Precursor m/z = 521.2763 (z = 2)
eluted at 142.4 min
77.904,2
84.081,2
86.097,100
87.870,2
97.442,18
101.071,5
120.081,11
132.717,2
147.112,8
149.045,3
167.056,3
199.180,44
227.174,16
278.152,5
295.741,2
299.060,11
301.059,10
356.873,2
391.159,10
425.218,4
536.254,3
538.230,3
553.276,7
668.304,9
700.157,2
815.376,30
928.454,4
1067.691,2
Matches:
1. LLFDQFMK - 0.99
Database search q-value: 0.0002; From protein: Acyl-coenzyme A thioesterase THEM4 (Them4, Q3UUI3); Location: 50-57; Organism: Mus musculus; Measured neutral mass: 1040.538 Da
Peak identities: 84.081 [Imm-K-NH3], 86.097 [Imm-L/I], 101.071 [Imm-Q], 120.081 [Imm-F], 147.112 [y1], 199.180 [a2], 227.174 [b2], 278.152 [y2], 391.159 [int. FDQ], 425.218 [y3], 536.254 [y4-NH3], 538.230 [int. FDQF], 553.276 [y4], 668.304 [y5], 815.376 [y6], 928.454 [y7]

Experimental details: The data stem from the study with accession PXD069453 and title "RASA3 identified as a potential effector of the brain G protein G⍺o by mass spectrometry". The sample is from Mus musculus. Sample conditions: material: whole brain lysate immunoprecipitate; treatment: control IgG IP; extract: gel plug in-gel tryptic digest. Proteolysis was carried out with trypsin. The instrument in this experiment was Q Exactive Plus; ions were fragmented by HCD.